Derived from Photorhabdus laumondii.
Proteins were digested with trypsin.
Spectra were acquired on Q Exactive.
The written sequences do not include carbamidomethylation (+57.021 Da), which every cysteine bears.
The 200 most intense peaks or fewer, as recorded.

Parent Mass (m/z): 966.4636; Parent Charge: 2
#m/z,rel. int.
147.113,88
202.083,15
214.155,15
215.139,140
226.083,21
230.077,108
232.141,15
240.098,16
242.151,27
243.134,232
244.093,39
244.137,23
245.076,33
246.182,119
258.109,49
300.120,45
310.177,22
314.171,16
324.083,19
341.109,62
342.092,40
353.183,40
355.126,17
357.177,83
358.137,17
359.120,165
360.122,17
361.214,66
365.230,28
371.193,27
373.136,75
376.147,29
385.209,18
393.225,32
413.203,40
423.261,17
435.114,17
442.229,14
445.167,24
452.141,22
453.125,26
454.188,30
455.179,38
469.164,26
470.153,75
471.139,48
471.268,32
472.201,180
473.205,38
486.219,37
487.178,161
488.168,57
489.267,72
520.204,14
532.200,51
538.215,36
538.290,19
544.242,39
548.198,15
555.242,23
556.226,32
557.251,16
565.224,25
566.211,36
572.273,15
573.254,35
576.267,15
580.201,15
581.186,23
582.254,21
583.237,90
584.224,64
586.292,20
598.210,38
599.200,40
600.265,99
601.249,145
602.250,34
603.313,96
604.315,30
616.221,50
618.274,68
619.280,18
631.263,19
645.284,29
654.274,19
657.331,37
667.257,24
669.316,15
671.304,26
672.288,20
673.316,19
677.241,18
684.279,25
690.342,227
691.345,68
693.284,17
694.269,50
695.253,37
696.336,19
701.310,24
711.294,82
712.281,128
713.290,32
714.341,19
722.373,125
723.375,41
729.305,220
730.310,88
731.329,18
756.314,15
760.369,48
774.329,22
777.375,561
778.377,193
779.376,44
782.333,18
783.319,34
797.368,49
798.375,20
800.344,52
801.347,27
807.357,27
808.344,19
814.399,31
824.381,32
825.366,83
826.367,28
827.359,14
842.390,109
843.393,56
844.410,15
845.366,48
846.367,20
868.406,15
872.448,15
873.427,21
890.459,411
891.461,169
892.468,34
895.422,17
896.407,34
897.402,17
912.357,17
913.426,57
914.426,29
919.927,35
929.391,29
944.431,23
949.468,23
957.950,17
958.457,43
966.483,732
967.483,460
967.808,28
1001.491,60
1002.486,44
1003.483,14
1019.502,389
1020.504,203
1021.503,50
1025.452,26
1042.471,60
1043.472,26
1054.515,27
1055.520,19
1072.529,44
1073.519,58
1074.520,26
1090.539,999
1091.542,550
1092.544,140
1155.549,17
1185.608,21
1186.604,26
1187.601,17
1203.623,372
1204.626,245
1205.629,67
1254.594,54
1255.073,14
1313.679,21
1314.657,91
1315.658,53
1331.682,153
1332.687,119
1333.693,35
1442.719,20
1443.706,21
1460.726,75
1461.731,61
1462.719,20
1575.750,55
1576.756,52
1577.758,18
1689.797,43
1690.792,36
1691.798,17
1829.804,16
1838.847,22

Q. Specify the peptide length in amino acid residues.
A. 17 amino acid residues.

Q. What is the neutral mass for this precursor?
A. The neutral mass is 1930.913 Da, from (m/z − 1.00728) × 2.

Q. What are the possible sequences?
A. LENDEQIAELSSNQDVK [0.99]

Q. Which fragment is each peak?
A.
1090.539	y(10)
777.375	y(7)
1091.542	y(10) iso1
890.459	y(8)
1019.502	y(9)
1203.623	y(11)
1204.626	y(11) iso1
243.134	b(2)
690.342	y(6)
729.305	b(6)
1020.504	y(9) iso1
778.377	y(7) iso1
472.201	b(4)
891.461	y(8) iso1
359.120	internal END
487.178	internal NDEQ
1331.682	y(12)
601.249	b(5)
215.139	a(2)
1092.544	y(10) iso2
712.281	b(6)-NH3
246.182	y(2)
1332.687	y(12) iso1
842.390	b(7)
230.077	internal ND
603.313	y(5)
1314.657	y(12)-NH3
583.237	b(5)-H2O
730.310	b(6) iso1
147.113	y(1)
357.177	b(3)
825.366	b(7)-NH3
711.294	b(6)-H2O
373.136	internal DEQ
1460.726	y(13)
489.267	y(4)
691.345	y(6) iso1
1205.629	y(11) iso2
584.224	b(5)-NH3
341.109	internal END-H2O
1461.731	y(13) iso1
1001.491	y(9)-H2O
1042.471	b(9)
1073.519	y(10)-NH3
913.426	b(8)
488.168	internal ENDE
843.393	b(7) iso1
1575.750	y(14)
1315.658	y(12)-NH3 iso1
1576.756	y(14) iso1
1021.503	y(9) iso2
258.109	internal EQ
1072.529	y(10)-H2O
779.376	y(7) iso2
1002.486	y(9)-H2O iso1
1689.797	y(15)
353.183	internal EQI-H2O
244.093	internal EN
473.205	b(4) iso1
455.179	b(4)-NH3
486.219	internal DEQI
1690.792	y(15) iso1
573.254	a(5)
1333.693	y(12) iso2
892.468	y(8) iso2
602.250	b(5) iso1
896.407	b(8)-NH3
245.076	internal DE
713.290	b(6)-NH3 iso1
824.381	b(7)-H2O
814.399	a(7)
604.315	y(5) iso1
914.426	b(8) iso1
826.367	b(7)-NH3 iso1
371.193	internal EQI
242.151	internal QI
1186.604	y(11)-NH3
1025.452	b(9)-NH3
1074.520	y(10)-NH3 iso1
1043.472	b(9) iso1
445.167	internal SNQD
701.310	a(6)
244.137	b(2) iso1
1443.706	y(13)-H2O iso1
1313.679	y(12)-H2O
226.083	internal EN-H2O
1185.608	y(11)-H2O
873.427	y(8)-NH3
1442.719	y(13)-H2O
1462.719	y(13) iso2
673.316	y(6)-NH3
1577.758	y(14) iso2
358.137	internal NQD
360.122	internal END iso1
895.422	b(8)-H2O
1155.549	b(10)
897.402	b(8)-NH3 iso1
1691.798	y(15) iso2
1187.601	y(11)-NH3 iso1
957.950	precursor-NH3++
355.126	internal DEQ-H2O
240.098	internal EQ-H2O
314.171	internal IAE
872.448	y(8)-H2O
844.410	b(7) iso2
214.155	internal QI-CO
202.083	internal SN
1003.483	y(9)-H2O iso2
442.229	internal EQIA
827.359	b(7)-NH3 iso2

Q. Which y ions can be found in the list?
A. y1, y2, y4, y5, y6, y7, y8, y9, y10, y11, y12, y13, y14 and y15.